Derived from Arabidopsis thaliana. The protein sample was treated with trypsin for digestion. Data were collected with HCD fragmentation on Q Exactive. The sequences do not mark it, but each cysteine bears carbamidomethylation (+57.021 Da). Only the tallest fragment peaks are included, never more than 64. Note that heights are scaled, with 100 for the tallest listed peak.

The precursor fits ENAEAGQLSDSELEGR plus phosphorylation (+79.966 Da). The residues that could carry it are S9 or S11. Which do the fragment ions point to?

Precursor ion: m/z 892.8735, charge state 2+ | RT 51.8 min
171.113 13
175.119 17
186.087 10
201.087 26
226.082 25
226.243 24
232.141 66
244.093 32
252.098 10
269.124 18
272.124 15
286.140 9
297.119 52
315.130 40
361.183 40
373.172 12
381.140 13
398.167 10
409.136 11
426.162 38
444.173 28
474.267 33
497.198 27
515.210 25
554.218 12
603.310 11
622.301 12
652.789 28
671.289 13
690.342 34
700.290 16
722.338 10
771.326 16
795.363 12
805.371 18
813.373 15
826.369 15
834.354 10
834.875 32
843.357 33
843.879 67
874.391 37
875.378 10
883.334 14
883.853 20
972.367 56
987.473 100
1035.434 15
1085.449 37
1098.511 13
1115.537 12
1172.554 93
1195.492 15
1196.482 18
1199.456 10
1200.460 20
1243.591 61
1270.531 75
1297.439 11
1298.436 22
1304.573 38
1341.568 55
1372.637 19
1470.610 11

Take y_6 at 690.342 and y_7 at 805.371: this evidence fits S9 and not S11. The modified site is S9, giving ENAEAGQLS(ph)DSELEGR.

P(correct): 98%
Fragment ions: 175.12 y_1 | 186.09 int NA | 201.09 int AE | 226.08 b_2-H2O | 232.14 y_2 | 244.09 b_2 | 272.12 int AEA | 297.12 b_3-H2O | 315.13 b_3 | 361.18 y_3 | 426.16 b_4-H2O | 444.17 b_4 | 474.27 y_4 | 497.20 b_5-H2O | 515.21 b_5 | 554.22 b_6-H2O | 603.31 y_5 | 622.30 y_12-H3PO4^2+ | 671.29 y_12^2+ | 690.34 y_6 | 700.29 b_7 | 722.34 y_14-H3PO4^2+ | 771.33 y_14^2+ | 795.36 b_8-H2O | 805.37 y_7 | 813.37 b_8 | 843.88 prec-H3PO4^2+ | 874.39 y_8-H3PO4 | 972.37 y_8 | 987.47 y_9-H3PO4 | 1085.45 y_9 | 1115.54 y_10-H3PO4 | 1172.55 y_11-H3PO4 | 1195.49 y_10-H2O | 1196.48 y_10-NH3 | 1243.59 y_12-H3PO4 | 1270.53 y_11 | 1341.57 y_12 | 1372.64 y_13-H3PO4 | 1470.61 y_13